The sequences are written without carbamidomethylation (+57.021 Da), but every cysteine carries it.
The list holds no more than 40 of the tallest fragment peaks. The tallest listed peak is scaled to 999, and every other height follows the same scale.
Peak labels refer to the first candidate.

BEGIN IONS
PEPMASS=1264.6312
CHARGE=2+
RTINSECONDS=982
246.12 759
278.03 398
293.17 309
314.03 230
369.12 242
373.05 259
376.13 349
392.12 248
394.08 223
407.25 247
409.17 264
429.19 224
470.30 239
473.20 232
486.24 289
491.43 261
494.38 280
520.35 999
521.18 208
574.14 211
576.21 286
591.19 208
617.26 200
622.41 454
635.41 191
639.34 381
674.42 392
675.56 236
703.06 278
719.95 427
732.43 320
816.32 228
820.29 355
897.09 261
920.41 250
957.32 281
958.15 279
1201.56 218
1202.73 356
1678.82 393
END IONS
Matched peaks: 520.35 y4; 635.41 y5 +D; 732.43 y6 +P; 1201.56 y10; 246.12 b2 +MN; 409.17 b3 +Y; 639.34 b5 +ET; 617.26 y5-H2O; 392.12 b3-NH3; 920.41 b8-H2O
Candidates:
1. MNYETVLSLEFPFPKPDMITR (confidence 90%)
PTMs: none
Formula: C116H178N26O33S2
Precursor mass error: -0.5 ppm
Share of listed intensity explained: 31%
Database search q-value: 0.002
Order taken from the database: M1-N2, E4-T5, V6-F11, P12-K15, M18-R21

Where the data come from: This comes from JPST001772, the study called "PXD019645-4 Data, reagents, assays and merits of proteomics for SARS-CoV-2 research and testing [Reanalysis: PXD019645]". Digestion enzyme: trypsin. MS/MS acquired on Orbitrap Fusion Lumos. The fragment scans are low resolution (about ±0.5 m/z).